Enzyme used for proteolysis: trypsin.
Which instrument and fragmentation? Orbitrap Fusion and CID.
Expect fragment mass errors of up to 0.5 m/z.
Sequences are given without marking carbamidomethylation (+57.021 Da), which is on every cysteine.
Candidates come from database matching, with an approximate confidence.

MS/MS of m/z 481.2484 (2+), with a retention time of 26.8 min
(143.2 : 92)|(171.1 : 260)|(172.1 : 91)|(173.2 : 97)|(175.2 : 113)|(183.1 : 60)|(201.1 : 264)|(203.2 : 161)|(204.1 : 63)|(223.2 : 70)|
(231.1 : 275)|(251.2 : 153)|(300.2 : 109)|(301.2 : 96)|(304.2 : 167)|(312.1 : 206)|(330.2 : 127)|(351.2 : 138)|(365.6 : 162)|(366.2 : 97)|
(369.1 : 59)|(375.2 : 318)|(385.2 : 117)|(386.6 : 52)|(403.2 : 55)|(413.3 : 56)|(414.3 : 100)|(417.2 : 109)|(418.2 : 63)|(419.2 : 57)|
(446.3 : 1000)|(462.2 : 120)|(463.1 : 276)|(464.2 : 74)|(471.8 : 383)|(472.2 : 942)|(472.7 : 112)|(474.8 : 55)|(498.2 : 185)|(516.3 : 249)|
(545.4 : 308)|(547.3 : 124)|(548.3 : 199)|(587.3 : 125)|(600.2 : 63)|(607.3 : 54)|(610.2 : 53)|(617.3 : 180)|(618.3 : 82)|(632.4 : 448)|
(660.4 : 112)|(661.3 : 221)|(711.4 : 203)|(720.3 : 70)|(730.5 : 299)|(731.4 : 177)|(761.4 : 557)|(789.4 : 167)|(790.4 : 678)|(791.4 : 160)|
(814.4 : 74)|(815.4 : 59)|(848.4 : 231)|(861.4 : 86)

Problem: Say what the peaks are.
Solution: 446.3 = y4 | 472.2 = p-H2O++ | 761.4 = y7 | 632.4 = y6 | 375.2 = y3 | 545.4 = y5 | 201.1 = b2 | 516.3 = b5 | 848.4 = y8 | 312.1 = b3-H2O | 304.2 = y2 | 330.2 = b3 | 587.3 = b6 | 175.2 = y1 | 417.2 = b4 | 173.2 = a2 | 183.1 = b2-H2O

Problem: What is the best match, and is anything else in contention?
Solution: ISESVAAER
Confidence: firm, 99%

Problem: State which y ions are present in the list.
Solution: y1, y2, y3, y4, y5, y6, y7 and y8.

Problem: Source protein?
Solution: LamG-like jellyroll fold domain-containing protein (AB1Y20_022121, A0AB34JEY6), residues 55 to 63.

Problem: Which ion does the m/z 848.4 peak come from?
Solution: Peak at m/z 848.4, assigned y8: the last 8 residues (SESVAAER), charge 1+.